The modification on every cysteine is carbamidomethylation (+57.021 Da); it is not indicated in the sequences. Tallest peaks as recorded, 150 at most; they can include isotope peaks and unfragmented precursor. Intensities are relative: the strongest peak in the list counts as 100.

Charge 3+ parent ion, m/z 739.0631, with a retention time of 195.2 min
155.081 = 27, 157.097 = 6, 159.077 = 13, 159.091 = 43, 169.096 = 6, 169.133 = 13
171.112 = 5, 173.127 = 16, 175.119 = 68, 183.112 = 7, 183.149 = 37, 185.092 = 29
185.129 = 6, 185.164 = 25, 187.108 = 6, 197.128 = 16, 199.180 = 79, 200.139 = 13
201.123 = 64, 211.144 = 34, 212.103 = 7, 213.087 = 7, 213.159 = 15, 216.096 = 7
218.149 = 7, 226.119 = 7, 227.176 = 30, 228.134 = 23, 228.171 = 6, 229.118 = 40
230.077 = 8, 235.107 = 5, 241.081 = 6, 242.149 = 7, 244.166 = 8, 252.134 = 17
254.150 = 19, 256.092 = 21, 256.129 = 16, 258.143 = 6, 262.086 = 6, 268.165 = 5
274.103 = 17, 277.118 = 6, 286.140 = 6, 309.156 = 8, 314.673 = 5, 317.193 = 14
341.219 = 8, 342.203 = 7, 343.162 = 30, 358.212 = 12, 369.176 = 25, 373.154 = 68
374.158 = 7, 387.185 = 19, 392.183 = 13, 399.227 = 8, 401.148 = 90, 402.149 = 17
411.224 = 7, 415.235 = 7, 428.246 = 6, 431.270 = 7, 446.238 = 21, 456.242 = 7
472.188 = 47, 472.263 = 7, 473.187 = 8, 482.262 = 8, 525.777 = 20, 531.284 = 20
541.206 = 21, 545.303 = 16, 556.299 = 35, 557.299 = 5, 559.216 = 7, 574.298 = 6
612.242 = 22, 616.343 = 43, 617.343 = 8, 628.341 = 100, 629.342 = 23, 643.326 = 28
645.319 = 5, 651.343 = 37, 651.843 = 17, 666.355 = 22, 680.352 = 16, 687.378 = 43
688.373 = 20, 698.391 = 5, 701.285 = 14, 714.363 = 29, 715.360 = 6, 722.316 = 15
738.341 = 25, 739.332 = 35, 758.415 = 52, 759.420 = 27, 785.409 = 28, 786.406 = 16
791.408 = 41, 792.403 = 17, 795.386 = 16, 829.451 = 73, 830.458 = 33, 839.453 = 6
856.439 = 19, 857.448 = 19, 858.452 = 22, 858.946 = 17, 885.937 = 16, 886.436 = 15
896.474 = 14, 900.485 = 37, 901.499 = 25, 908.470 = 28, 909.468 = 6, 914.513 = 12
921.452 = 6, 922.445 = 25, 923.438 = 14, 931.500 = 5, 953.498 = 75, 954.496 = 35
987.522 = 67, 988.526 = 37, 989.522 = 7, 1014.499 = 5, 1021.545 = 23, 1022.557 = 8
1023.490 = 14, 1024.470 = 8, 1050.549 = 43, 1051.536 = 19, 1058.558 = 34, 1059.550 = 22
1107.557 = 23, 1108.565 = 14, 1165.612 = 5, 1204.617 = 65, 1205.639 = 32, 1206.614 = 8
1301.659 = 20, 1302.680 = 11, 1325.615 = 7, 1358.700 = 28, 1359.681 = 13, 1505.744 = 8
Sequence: ALNTLARCSGIASAAAAAVEAAR (99%)
Calculated monoisotopic mass: 2214.1539 Da
Precursor error: +6.1 ppm
Share of listed intensity explained: 18%
Protein: Nicotinate-nucleotide pyrophosphorylase [carboxylating] (QPRT, Q15274)
Taxon: Homo sapiens
Neutral mass: 2214.167 Da
Peaks accounted for:
y1	175.119
b2	185.129
internal GIA	242.149
internal SGI	258.143
y3	317.193
y9++	415.235
y4	446.238
y5	545.303
y6	616.343
y6 13C	617.343
y7	687.378
y8	758.415
y8 13C	759.420
b17-H2O++	791.408
y9	829.451
y9 13C	830.458
b8	900.485
y19++	908.470
y12	1058.558

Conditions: The sample derives from Homo sapiens. Recorded for this sample: material: cell line; strain: COV318. Fragmentation mode: HCD.